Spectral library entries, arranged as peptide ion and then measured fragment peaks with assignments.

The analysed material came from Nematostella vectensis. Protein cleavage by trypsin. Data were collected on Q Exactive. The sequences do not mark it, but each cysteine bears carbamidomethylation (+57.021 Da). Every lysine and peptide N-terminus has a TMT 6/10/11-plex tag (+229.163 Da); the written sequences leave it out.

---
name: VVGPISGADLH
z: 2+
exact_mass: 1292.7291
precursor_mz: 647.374
masses: [101.071, 110.071, 120.081, 136.075, 156.076, 175.118, 176.159, 188.159, 216.097, 230.169, 248.180, 251.149, 269.160, 291.693, 301.243, 329.237, 331.123, 334.238, 343.252, 376.275, 382.745, 384.186, 428.306, 485.327, 490.317, 547.289, 603.400, 662.317, 667.467, 695.462, 782.495, 839.516, 848.453, 910.554, 951.489, 1025.579, 1074.618, 1110.668, 1135.603, 1138.664]
heights: [51, 576, 49, 26, 1000, 60, 58, 30, 30, 439, 32, 68, 140, 70, 107, 227, 55, 26, 26, 100, 26, 40, 173, 181, 77, 31, 48, 173, 76, 132, 59, 51, 33, 31, 27, 455, 29, 33, 39, 65]
ion: [null, "imm. H", null, null, "y1", null, null, null, "int SGA", "cleaved tag", null, "y2-H2O", "y2", null, "a1", "b1", "int SGAD", null, null, null, null, "y3", "b2", "b3", null, null, null, null, "a5", "b5", "b6", "b7", null, "b8", null, "b9", null, "a10", null, "b10"]
How sure: almost certain, 99%